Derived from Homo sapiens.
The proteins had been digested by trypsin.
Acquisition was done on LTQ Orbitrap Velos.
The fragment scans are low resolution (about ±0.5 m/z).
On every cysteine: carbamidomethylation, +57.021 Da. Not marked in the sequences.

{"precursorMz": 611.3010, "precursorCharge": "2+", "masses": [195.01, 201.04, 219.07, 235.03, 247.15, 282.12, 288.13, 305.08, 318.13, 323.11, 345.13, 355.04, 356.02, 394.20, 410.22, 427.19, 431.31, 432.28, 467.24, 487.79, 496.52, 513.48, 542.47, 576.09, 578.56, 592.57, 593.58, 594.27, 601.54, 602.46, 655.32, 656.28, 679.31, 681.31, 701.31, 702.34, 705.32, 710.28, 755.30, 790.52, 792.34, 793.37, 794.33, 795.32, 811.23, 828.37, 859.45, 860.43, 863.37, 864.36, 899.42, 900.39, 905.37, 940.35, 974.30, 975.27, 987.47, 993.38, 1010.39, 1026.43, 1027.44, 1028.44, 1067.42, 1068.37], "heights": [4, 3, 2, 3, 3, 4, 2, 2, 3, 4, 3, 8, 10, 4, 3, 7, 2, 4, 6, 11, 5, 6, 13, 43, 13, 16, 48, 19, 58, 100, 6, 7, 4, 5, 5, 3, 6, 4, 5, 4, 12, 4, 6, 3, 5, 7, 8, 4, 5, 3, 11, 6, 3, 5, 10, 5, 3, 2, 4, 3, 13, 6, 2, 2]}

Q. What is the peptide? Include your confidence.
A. GHQAFDVGQPR[+10.0083] (confidence 99%)

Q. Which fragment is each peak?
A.
- 602.46: prec-H2O(2+)
- 1027.44: y9
- 899.42: y8
- 828.37: y7
- 656.28: b6
- 794.33: b8-H2O
- 900.39: y8+i
- 467.24: y4
- 1028.44: y9+i
- 940.35: b9
- 681.31: y6
- 755.30: b7
- 195.01: b2
- 394.20: b4
- 323.11: b3
- 282.12: y2
- 1010.39: y9-NH3
- 410.22: y3
- 305.08: b3-H2O